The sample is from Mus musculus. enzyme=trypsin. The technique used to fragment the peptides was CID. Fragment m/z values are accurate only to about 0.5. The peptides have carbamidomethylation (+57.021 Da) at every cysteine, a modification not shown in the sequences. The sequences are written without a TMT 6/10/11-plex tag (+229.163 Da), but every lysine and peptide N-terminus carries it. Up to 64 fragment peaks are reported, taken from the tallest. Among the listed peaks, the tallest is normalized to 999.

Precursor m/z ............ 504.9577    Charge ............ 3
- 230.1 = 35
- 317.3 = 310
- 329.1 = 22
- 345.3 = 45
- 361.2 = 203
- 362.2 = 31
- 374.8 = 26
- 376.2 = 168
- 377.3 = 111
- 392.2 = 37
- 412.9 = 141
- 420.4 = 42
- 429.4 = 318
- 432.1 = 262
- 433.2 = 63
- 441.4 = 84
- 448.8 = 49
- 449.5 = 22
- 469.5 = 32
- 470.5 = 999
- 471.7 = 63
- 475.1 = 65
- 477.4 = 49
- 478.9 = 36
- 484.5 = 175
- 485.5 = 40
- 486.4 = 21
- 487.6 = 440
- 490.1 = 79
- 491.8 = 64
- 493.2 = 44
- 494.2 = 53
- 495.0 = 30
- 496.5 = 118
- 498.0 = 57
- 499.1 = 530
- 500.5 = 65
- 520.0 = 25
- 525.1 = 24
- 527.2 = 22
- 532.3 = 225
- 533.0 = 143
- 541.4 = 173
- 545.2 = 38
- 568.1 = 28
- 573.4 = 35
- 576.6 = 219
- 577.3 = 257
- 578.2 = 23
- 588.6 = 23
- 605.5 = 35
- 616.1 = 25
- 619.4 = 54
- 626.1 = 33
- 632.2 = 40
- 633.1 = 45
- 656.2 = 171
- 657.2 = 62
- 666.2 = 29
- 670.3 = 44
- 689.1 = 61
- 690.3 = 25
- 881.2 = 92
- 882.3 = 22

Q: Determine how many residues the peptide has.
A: 13 residues long.

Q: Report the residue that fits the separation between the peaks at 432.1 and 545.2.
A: The residue matching the gap of 113.1 is leucine or isoleucine (L/I), residue mass 113.1.

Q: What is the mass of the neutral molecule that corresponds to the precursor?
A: A neutral mass of 1511.851 Da follows from (m/z − 1.00728) × 3.

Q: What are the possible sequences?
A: LLAEPAGSLAGER
Est. probability: 0.99

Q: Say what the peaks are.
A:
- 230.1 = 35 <unknown>
- 317.3 = 310 <unknown>
- 329.1 = 22 <unknown>
- 345.3 = 45 <unknown>
- 361.2 = 203 <y3>
- 362.2 = 31 <y3 13C>
- 374.8 = 26 <unknown>
- 376.2 = 168 <unknown>
- 377.3 = 111 <unknown>
- 392.2 = 37 <unknown>
- 412.9 = 141 <b6++>
- 420.4 = 42 <unknown>
- 429.4 = 318 <y9++>
- 432.1 = 262 <y4>
- 433.2 = 63 <y4 13C>
- 441.4 = 84 <b7++>
- 448.8 = 49 <unknown>
- 449.5 = 22 <unknown>
- 469.5 = 32 <unknown>
- 470.5 = 999 <unknown>
- 471.7 = 63 <unknown>
- 475.1 = 65 <unknown>
- 477.4 = 49 <unknown>
- 478.9 = 36 <unknown>
- 484.5 = 175 <unknown>
- 485.5 = 40 <unknown>
- 486.4 = 21 <unknown>
- 487.6 = 440 <unknown>
- 490.1 = 79 <unknown>
- 491.8 = 64 <unknown>
- 493.2 = 44 <unknown>
- 494.2 = 53 <unknown>
- 495.0 = 30 <unknown>
- 496.5 = 118 <unknown>
- 498.0 = 57 <unknown>
- 499.1 = 530 <unknown>
- 500.5 = 65 <unknown>
- 520.0 = 25 <unknown>
- 525.1 = 24 <unknown>
- 527.2 = 22 <unknown>
- 532.3 = 225 <b9-H2O++>
- 533.0 = 143 <unknown>
- 541.4 = 173 <b9++>
- 545.2 = 38 <y5>
- 568.1 = 28 <unknown>
- 573.4 = 35 <unknown>
- 576.6 = 219 <b10++ or y12-H2O++>
- 577.3 = 257 <unknown>
- 578.2 = 23 <unknown>
- 588.6 = 23 <unknown>
- 605.5 = 35 <unknown>
- 616.1 = 25 <unknown>
- 619.4 = 54 <unknown>
- 626.1 = 33 <unknown>
- 632.2 = 40 <y6>
- 633.1 = 45 <unknown>
- 656.2 = 171 <b4>
- 657.2 = 62 <b4 13C>
- 666.2 = 29 <unknown>
- 670.3 = 44 <unknown>
- 689.1 = 61 <y7>
- 690.3 = 25 <y7 13C>
- 881.2 = 92 <b7>
- 882.3 = 22 <b7 13C>

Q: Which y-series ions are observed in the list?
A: y3, y4, y5, y6, y7 and y9.